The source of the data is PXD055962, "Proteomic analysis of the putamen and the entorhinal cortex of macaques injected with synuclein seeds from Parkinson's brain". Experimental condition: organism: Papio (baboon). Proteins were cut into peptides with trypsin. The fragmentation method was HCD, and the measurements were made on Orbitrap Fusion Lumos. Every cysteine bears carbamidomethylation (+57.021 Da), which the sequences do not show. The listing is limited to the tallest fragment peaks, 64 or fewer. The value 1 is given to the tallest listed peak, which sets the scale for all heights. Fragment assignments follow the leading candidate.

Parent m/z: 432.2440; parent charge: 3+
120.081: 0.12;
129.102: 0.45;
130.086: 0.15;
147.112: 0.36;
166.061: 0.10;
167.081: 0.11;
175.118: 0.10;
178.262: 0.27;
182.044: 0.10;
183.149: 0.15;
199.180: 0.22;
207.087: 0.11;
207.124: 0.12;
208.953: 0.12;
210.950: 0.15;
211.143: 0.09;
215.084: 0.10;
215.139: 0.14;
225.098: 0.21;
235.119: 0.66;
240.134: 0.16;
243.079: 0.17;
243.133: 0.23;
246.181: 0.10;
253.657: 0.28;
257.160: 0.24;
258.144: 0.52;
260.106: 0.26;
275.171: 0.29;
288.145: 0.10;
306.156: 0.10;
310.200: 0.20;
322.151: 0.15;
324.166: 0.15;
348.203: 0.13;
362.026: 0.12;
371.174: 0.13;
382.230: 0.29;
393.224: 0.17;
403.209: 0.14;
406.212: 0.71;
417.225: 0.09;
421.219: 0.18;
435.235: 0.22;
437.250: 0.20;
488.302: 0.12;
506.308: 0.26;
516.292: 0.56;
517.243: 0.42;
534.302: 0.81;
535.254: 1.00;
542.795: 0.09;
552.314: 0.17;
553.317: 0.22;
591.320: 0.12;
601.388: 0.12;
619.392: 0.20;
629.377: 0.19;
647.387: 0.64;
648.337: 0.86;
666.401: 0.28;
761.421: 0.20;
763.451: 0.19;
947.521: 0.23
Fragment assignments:
- y4, 535.254
- y5, 648.337
- b5, 534.302
- y3, 406.212
- internal PH, 235.119
- b6, 647.387
- b5-18, 516.292
- y2-17, 258.144
- y1-18, 129.102
- y4-18, 517.243
- y1, 147.112
- y2, 275.171
- internal MQ, 260.106
- a5, 506.308
- y2-18, 257.160
- internal LE, 243.133
- y8, 947.521
- b4, 435.235
- internal HS, 225.098
- y6, 761.421
- a6, 619.392
- internal HSVL, 437.250
- b6-18, 629.377
- internal PHSV, 421.219
- internal PHS, 322.151
- internal HSV, 324.166
- a2, 183.149
- y1-17, 130.086
- internal LE-28, 215.139
- b3, 348.203
- internal PH-28, 207.124
- y10(2+), 591.320
- internal HS-18, 207.087
- internal HSV-18, 306.156
- b4-18, 417.225
- b2, 211.143
- y9(2+), 542.795
What it could be: {"LPHSVLLEMQK": "99%"}
Precursor mass error: -1.0 ppm
Matched intensity: 73%
Bond coverage: 10 of 10